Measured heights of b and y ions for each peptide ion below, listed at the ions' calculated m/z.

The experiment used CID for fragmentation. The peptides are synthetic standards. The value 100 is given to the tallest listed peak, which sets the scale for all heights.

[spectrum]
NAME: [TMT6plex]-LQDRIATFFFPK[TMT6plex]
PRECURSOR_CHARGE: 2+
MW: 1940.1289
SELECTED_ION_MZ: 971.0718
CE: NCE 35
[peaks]
	343.254 / 3 b1
	376.276 / 13 y1
	471.313 / 3 b2
	473.328 / 87 y2
	514.309 / 2 b7^2
	586.340 / 31 b3
	587.843 / 9 b8^2
	620.397 / 18 y3
	661.377 / 7 b9^2
	678.406 / 100 y9^2
	734.911 / 16 b10^2
	735.919 / 4 y10^2
	742.441 / 10 b4
	767.465 / 15 y4
	783.438 / 7 b11^2
	799.948 / 4 y11^2
	855.525 / 4 b5
	914.534 / 9 y5
	926.562 / 13 b6
	1015.581 / 8 y6
	1027.610 / 5 b7
	1086.619 / 7 y7
	1174.678 / 11 b8
	1199.703 / 8 y8
	1321.747 / 24 b9
	1355.804 / 31 y9
	1468.815 / 83 b10
	1470.831 / 7 y10
	1565.868 / 3 b11
	1598.889 / 3 y11

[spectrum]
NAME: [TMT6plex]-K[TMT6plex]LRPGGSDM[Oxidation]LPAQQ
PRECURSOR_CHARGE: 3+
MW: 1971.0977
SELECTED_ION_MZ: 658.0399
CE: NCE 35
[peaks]
	275.135 / 2 y2
	428.810 / 2 b3^2
	443.225 / 14 y4
	556.309 / 1 y5
	577.874 / 1 b7^2
	635.388 / 16 b8^2
	636.804 / 18 y12^2
	703.344 / 1 y6
	708.905 / 12 b9^2
	765.447 / 100 b10^2
	813.974 / 2 b11^2
	818.371 / 2 y7
	849.492 / 46 b12^2
	913.522 / 63 b13^2

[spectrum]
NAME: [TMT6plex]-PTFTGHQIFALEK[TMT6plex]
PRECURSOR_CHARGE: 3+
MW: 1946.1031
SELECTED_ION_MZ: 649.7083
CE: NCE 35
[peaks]
	345.223 / 1 y4^2
	376.276 / 26 y1
	435.737 / 6 b6^2
	499.766 / 85 b7^2
	505.318 / 51 y2
	539.329 / 2 y7^2
	556.309 / 58 b8^2
	575.339 / 2 b3
	607.858 / 5 y8^2
	618.402 / 50 y3
	629.843 / 35 b9^2
	636.369 / 2 y9^2
	665.361 / 100 b10^2
	676.387 / 3 b4
	686.893 / 1 y10^2
	689.440 / 46 y4
	721.903 / 35 b11^2
	733.408 / 11 b5
	786.425 / 34 b12^2
	836.508 / 60 y5
	870.467 / 17 b6
	949.592 / 19 y6
	998.526 / 2 b7
	1077.651 / 2 y7
	1111.610 / 1 b8

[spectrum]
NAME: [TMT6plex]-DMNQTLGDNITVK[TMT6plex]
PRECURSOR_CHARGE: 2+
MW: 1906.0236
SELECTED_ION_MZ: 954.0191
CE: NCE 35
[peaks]
	345.197 / 8 b1
	376.276 / 24 y1
	475.344 / 11 y2
	476.238 / 6 b2
	576.392 / 19 y3
	590.281 / 8 b3
	689.476 / 8 y4
	718.339 / 15 b4
	803.519 / 100 y5
	819.387 / 17 b5
	918.546 / 15 y6
	932.471 / 25 b6
	975.567 / 24 y7
	989.492 / 13 b7
	1088.651 / 13 y8
	1104.519 / 86 b8
	1189.699 / 12 y9
	1218.562 / 8 b9
	1317.758 / 1 y10
	1331.646 / 8 b10
	1431.800 / 4 y11
	1432.694 / 6 b11
	1531.762 / 8 b12
	1562.841 / 5 y12

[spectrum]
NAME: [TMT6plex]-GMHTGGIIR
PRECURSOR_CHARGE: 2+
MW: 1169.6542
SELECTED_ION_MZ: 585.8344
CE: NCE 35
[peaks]
	175.119 / 23 y1
	229.658 / 1 y4^2
	287.192 / 25 b1
	288.203 / 3 y2
	328.673 / 5 b4^2
	357.184 / 8 b5^2
	377.222 / 10 y7^2
	385.694 / 100 b6^2
	401.287 / 3 y3
	418.232 / 33 b2
	442.237 / 66 b7^2
	442.742 / 37 y8^2
	458.309 / 6 y4
	498.779 / 29 b8^2
	515.330 / 28 y5
	555.291 / 64 b3
	616.378 / 40 y6
	656.339 / 10 b4
	713.360 / 9 b5
	753.437 / 51 y7
	770.382 / 22 b6
	883.466 / 62 b7
	884.477 / 39 y8
	996.550 / 61 b8

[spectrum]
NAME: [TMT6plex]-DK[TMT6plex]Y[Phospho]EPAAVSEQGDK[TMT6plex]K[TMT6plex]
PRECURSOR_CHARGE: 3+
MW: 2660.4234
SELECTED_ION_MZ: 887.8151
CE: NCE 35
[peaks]
	345.197 / 14 b1
	367.270 / 100 y2^2
	376.276 / 15 y1
	424.784 / 4 y3^2
	453.295 / 8 y4^2
	473.246 / 4 b3^2
	517.324 / 22 y5^2
	537.767 / 10 b4^2
	581.845 / 8 y6^2
	586.294 / 8 b5^2
	621.812 / 11 b6^2
	625.361 / 29 y7^2
	657.331 / 34 b7^2
	674.895 / 11 y8^2
	702.455 / 8 b2
	706.865 / 33 b8^2
	710.414 / 35 y9^2
	733.534 / 38 y2
	750.381 / 3 b9^2
	794.459 / 39 y11^2
	814.902 / 14 b10^2
	858.980 / 16 y12^2
	878.932 / 53 b11^2
	905.582 / 16 y4
	907.442 / 3 b12^2
	945.485 / 6 b3
	964.956 / 15 b13^2
	980.495 / 8 y13^2
	1033.641 / 10 y5
	1074.527 / 25 b4
	1143.585 / 10 b14^2
	1159.124 / 27 y14^2
	1162.683 / 8 y6
	1171.580 / 3 b5
	1242.617 / 11 b6
	1249.715 / 24 y7
	1313.654 / 9 b7
	1348.784 / 6 y8
	1412.723 / 10 b8
	1419.821 / 5 y9
	1490.858 / 1 y10
	1587.911 / 5 y11
	1628.797 / 4 b10
	1756.856 / 1 b11
	1928.904 / 19 b13

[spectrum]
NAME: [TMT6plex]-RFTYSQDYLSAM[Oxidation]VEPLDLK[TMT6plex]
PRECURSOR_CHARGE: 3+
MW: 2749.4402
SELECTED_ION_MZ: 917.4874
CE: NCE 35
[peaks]
	376.276 / 11 y1
	386.271 / 2 b1
	407.765 / 8 y5^2
	472.287 / 1 y6^2
	489.360 / 27 y2
	564.288 / 29 b7^2
	595.339 / 1 y8^2
	604.387 / 12 y3
	634.387 / 1 b3
	645.819 / 13 b8^2
	702.361 / 18 b9^2
	717.471 / 4 y4
	745.878 / 7 b10^2
	781.396 / 21 b11^2
	797.451 / 5 b4
	812.447 / 1 y12^2
	814.524 / 96 y5
	854.914 / 48 b12^2
	869.960 / 3 y13^2
	884.483 / 4 b5
	904.448 / 23 b13^2
	943.566 / 27 y6
	968.969 / 100 b14^2
	977.506 / 1 y15^2
	1012.541 / 2 b6
	1017.496 / 2 b15^2
	1042.635 / 16 y7
	1074.038 / 6 b16^2
	1127.568 / 9 b7
	1131.551 / 23 b17^2
	1188.093 / 7 b18^2
	1189.670 / 8 y8
	1260.707 / 4 y9
	1290.632 / 4 b8
	1347.739 / 5 y10
	1403.716 / 6 b9
	1460.823 / 2 y11
	1490.748 / 3 b10
	1561.785 / 5 b11
	1623.886 / 6 y12
	1708.820 / 1 b12
	1807.889 / 2 b13
	1936.931 / 2 b14

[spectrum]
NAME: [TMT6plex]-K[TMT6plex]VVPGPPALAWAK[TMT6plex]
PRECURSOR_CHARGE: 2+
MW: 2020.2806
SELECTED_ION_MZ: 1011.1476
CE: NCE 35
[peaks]
	376.276 / 10 y1
	447.313 / 6 y2
	587.428 / 23 b1
	602.895 / 3 b8^2
	633.392 / 11 y3
	659.437 / 6 b9^2
	686.497 / 38 b2
	694.955 / 7 b10^2
	704.429 / 7 y4
	717.937 / 4 y12^2
	785.565 / 69 b3
	787.995 / 3 b11^2
	817.513 / 4 y5
	823.513 / 5 b12^2
	882.618 / 2 b4
	888.550 / 1 y6
	939.639 / 8 b5
	985.603 / 3 y7
	1036.692 / 1 b6
	1082.656 / 11 y8
	1139.677 / 4 y9
	1204.782 / 2 b8
	1236.730 / 100 y10
	1317.866 / 6 b9
	1335.799 / 14 y11
	1388.903 / 9 b10
	1434.867 / 10 y12
	1574.982 / 8 b11
	1646.019 / 9 b12

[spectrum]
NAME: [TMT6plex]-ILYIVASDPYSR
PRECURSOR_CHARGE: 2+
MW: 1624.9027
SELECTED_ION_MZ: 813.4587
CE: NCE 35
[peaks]
	343.254 / 7 b1
	456.338 / 8 b2
	504.261 / 3 y9^2
	522.267 / 100 y4
	619.402 / 11 b3
	637.294 / 1 y5
	724.326 / 2 y6
	732.486 / 14 b4
	795.363 / 8 y7
	831.554 / 10 b5
	894.432 / 6 y8
	902.591 / 8 b6
	989.623 / 3 b7
	1007.516 / 5 y9
	1104.650 / 74 b8
	1170.579 / 8 y10
	1283.663 / 8 y11

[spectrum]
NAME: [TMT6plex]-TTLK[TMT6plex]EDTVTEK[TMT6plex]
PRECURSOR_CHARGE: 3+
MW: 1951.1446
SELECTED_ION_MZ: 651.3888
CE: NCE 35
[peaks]
	331.218 / 2 b1
	376.276 / 7 y1
	432.266 / 1 b2
	451.807 / 4 b4^2
	505.318 / 3 y2
	516.329 / 8 b5^2
	525.779 / 3 y7^2
	545.350 / 1 b3
	573.842 / 100 b6^2
	606.366 / 11 y3
	624.366 / 7 b7^2
	673.900 / 4 b8^2
	704.408 / 3 y8^2
	705.434 / 4 y4
	760.950 / 2 y9^2
	788.945 / 4 b10^2
	806.482 / 33 y5
	811.474 / 3 y10^2
	921.509 / 3 y6
	1050.552 / 1 y7
	1146.677 / 2 b6

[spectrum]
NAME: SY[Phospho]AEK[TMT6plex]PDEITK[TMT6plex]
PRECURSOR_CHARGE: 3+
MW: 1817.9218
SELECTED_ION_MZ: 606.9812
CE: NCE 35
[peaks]
	331.069 / 10 b2
	376.276 / 16 y1
	402.106 / 4 b3
	444.707 / 75 b5^2
	466.269 / 100 y6^2
	477.323 / 53 y2
	493.233 / 2 b6^2
	531.149 / 7 b4
	550.747 / 11 b7^2
	590.407 / 21 y3
	615.268 / 11 b8^2
	644.897 / 12 y7^2
	671.810 / 47 b9^2
	709.419 / 9 y8^2
	719.450 / 8 y4
	722.334 / 11 b10^2
	744.937 / 13 y9^2
	834.477 / 3 y5
	888.407 / 54 b5
	931.530 / 38 y6

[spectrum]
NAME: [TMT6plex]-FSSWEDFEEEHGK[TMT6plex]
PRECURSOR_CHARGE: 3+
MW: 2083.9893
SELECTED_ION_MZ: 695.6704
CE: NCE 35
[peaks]
	285.682 / 18 y3^2
	350.203 / 4 y4^2
	376.276 / 11 y1
	377.239 / 5 b1
	414.724 / 4 y5^2
	433.297 / 63 y2
	464.271 / 2 b2
	479.246 / 3 y6^2
	551.303 / 3 b3
	552.780 / 39 y7^2
	570.356 / 33 y3
	610.293 / 7 y8^2
	674.815 / 100 y9^2
	737.382 / 6 b4
	811.370 / 2 y11^2
	826.857 / 25 b11^2
	828.441 / 9 y5
	855.368 / 11 b12^2
	866.425 / 11 b5
	957.484 / 9 y6
	981.452 / 37 b6
	1128.520 / 8 b7
	1257.562 / 11 b8
	1386.605 / 6 b9
	1515.648 / 14 b10

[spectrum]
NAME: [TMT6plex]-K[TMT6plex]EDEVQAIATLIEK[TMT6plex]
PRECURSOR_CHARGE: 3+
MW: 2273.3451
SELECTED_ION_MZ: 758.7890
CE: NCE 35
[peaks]
	358.739 / 2 b2^2
	376.276 / 19 y1
	416.771 / 24 y5^2
	480.774 / 9 b4^2
	505.318 / 49 y2
	530.308 / 7 b5^2
	594.337 / 33 b6^2
	608.379 / 1 y9^2
	618.402 / 78 y3
	629.856 / 56 b7^2
	686.398 / 100 b8^2
	716.471 / 7 b2
	722.435 / 95 y11^2
	731.486 / 26 y4
	772.440 / 24 b10^2
	828.982 / 23 b11^2
	831.498 / 4 b3
	832.534 / 32 y5
	885.524 / 32 b12^2
	903.571 / 31 y6
	950.046 / 34 b13^2
	960.540 / 1 b4
	1016.655 / 8 y7
	1059.609 / 8 b5
	1087.692 / 3 y8
	1187.667 / 2 b6
	1215.751 / 2 y9
	1258.704 / 3 b7
	1371.788 / 2 b8
	1442.826 / 1 b9
	1443.862 / 4 y11

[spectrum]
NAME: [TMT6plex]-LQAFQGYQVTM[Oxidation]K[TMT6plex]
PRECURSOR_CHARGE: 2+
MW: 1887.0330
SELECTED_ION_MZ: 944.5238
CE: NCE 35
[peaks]
	343.254 / 33 b1
	376.276 / 41 y1
	471.313 / 59 b2
	523.311 / 18 y2
	542.350 / 45 b3
	600.318 / 2 y8^2
	624.359 / 41 y3
	673.852 / 1 y9^2
	689.418 / 55 b4
	709.371 / 2 y10^2
	723.427 / 24 y4
	773.400 / 5 y11^2
	817.477 / 100 b5
	851.486 / 27 y5
	874.498 / 31 b6
	1014.549 / 18 y6
	1037.562 / 36 b7
	1071.571 / 73 y7
	1165.620 / 51 b8
	1199.629 / 30 y8
	1264.689 / 62 b9
	1346.698 / 38 y9
	1365.736 / 34 b10
	1417.735 / 40 y10
	1512.772 / 13 b11
	1545.793 / 29 y11